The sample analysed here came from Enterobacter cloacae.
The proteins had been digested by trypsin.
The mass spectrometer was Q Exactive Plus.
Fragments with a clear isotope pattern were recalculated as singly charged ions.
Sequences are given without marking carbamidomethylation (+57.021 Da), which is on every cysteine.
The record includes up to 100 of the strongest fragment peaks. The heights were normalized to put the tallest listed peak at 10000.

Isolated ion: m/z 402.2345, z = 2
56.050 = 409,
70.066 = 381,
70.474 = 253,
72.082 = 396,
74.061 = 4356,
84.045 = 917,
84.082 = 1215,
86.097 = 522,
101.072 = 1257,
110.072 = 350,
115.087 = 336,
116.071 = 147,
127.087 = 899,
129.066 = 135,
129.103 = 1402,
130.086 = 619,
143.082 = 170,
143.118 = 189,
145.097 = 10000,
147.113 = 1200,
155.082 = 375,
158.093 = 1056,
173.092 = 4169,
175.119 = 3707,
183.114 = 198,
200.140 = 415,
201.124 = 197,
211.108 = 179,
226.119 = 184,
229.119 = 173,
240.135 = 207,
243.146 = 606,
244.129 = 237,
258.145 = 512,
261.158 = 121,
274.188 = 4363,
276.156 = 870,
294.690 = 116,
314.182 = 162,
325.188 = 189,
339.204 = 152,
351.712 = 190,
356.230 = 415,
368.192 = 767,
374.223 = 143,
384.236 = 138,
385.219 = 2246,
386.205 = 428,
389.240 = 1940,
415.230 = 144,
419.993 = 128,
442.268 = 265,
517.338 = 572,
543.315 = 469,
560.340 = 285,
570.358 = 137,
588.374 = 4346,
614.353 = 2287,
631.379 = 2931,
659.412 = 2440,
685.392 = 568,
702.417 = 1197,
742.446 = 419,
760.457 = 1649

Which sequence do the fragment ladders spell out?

The precursor is at m/z 402.2345, its charge is 2+, and its neutral mass is 802.454 Da.

Reading from the C-terminal end, the y series starts at water plus a proton (19.018):
y1 147.113: +128.095 = K
y2 276.156: +129.043 = E
y3 389.240: +113.084 = L/I
y4 560.340: +171.100 = K(+43.01)
y5 631.379: +71.039 = A
y6 702.417: +71.038 = A
Difference between MH+ and the last y ion: 101.04 = T

b fragments, read from the N-terminus, starting with one proton (1.007):
b2 173.092: +172.085 = maybe A + T; order not shown
b3 244.129: +71.037 = A
b4 415.230: +171.101 = K(+43.01)
Going from the last b ion to the whole peptide (MH+ minus water): 370.22 = a gap of unknown composition

The peptide in the match is TAAK[Carbamyl]IEK, at 802.455 Da by calculation. The mass differences alone cannot distinguish L from I.

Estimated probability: 0.90
Ions assigned: {"147.113": "y1", "276.156": "y2", "389.240": "y3", "560.340": "y4", "631.379": "y5", "702.417": "y6", "351.712": "y6++", "173.092": "b2", "244.129": "b3", "415.230": "b4", "129.103": "y1-H2O", "130.086": "y1-NH3", "258.145": "y2-H2O", "543.315": "y4-NH3", "614.353": "y5-NH3", "685.392": "y6-NH3", "155.082": "b2-H2O", "226.119": "b3-H2O", "74.061": "a1", "145.097": "a2", "115.087": "internal AA-CO", "143.082": "internal AA", "243.146": "internal AK[Carbamyl]", "314.182": "internal AAK[Carbamyl]", "356.230": "internal AK[Carbamyl]I", "84.045": "E-H2O immonium", "84.082": "K-NH3 immonium", "86.097": "L/I immonium"}